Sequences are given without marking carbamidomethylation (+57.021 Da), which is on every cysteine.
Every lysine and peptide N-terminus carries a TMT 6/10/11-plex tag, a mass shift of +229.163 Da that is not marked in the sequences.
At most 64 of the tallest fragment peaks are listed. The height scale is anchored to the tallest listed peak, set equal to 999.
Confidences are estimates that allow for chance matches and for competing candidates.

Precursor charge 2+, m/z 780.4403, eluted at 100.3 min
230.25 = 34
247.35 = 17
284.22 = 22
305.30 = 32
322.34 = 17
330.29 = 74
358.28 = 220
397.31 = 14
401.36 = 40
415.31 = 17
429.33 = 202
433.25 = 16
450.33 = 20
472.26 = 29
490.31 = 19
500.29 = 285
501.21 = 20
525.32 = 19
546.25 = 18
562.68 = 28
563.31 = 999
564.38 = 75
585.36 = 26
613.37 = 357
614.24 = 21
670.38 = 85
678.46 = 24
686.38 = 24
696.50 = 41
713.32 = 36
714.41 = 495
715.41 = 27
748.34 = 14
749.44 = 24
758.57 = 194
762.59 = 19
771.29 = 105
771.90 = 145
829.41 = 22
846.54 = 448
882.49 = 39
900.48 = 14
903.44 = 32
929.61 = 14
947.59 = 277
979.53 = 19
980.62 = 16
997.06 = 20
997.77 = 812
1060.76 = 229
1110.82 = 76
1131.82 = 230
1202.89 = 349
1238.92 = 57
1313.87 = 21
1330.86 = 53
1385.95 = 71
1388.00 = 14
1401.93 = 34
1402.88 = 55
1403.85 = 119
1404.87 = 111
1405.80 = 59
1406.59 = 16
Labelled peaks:
| m/z | ion |
|---|---|
| 305.30 | y2-NH3 |
| 322.34 | y2 |
| 330.29 | a1 |
| 358.28 | b1 |
| 401.36 | a2 |
| 429.33 | b2 |
| 450.33 | y3 |
| 472.26 | a3 |
| 500.29 | b3 |
| 501.21 | b3 isotope |
| 563.31 | y4 |
| 564.38 | y4 isotope |
| 585.36 | a4 |
| 613.37 | b4 |
| 614.24 | b4 isotope |
| 678.46 | y5 |
| 686.38 | a5 |
| 696.50 | b5-H2O |
| 714.41 | b5 |
| 715.41 | b5 isotope |
| 749.44 | y6 |
| 771.29 | prec-H2O++ |
| 829.41 | y7-NH3 |
| 846.54 | y7 |
| 882.49 | b7 |
| 947.59 | y8 |
| 997.77 | b8 |
| 1060.76 | y9 |
| 1110.82 | b9 |
| 1131.82 | y10 |
| 1202.89 | y11 |
| 1238.92 | b10 |
| 1385.95 | b11 |
Matches:
- QAALTPADIQFR (prob. 0.99)
Calculated mass: 1558.8670 Da
Error: -0.6 ppm
Order taken from the database: none

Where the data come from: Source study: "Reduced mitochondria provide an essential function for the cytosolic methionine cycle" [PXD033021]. The sample comes from Paratrimastix pyriformis. Sample conditions: material: cells; tmt channels: differential centrifugation subcellular fractions (LOPIT). Enzymatic digestion was performed using trypsin. Instrument: Orbitrap Fusion; fragmentation: CID. Fragment masses are of low resolution, good to about 0.5 m/z.